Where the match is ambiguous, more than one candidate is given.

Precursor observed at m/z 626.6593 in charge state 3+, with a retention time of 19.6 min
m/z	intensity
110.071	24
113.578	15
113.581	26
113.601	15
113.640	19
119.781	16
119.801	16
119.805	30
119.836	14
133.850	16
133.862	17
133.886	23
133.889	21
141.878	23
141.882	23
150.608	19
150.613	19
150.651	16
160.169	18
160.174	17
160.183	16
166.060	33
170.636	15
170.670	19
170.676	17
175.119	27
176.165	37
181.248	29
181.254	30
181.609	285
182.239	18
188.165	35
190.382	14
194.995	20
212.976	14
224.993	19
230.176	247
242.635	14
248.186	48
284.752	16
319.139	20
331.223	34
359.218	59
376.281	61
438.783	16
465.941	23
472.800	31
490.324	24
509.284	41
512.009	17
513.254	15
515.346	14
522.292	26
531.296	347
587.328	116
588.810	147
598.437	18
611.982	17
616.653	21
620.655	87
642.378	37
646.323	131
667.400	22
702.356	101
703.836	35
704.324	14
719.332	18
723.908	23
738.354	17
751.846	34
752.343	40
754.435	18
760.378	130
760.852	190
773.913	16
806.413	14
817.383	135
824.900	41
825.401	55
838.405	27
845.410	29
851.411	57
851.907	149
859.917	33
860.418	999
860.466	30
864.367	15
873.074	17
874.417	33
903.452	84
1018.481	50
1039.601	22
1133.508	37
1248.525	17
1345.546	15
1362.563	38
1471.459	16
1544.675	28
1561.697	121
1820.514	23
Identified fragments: 331.223 a(1), 359.218 b(1), 376.281 y(1), 587.328 b(3), 588.810 y(8)^2, 620.655 p-H2O^3, 646.323 y(9)^2, 667.400 y(3), 702.356 b(4), 703.836 y(10)^2, 754.435 y(4), 760.378 y(11)^2, 1039.601 y(7)
Candidate: (tmt)-ELDDDTLASYQK(tmt) with a sodium ion in place of a proton (+21.982 Da); the site is not settled (highly likely, 90%)
Source protein: Glutamate synthase [NADPH] large chain (gltB, P09831) | Protein positions: 448-459 | Species: Escherichia coli | Neutral mass: 1876.956 Da

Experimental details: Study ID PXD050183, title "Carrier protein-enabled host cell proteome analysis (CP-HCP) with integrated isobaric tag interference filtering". The sample analysed here came from Escherichia coli. Conditions of this sample: strain: DH5-alpha; material: cell lysate digest; medium: LB broth. Protein cleavage by trypsin. MS2 spectra: HCD, acquired on Orbitrap Fusion.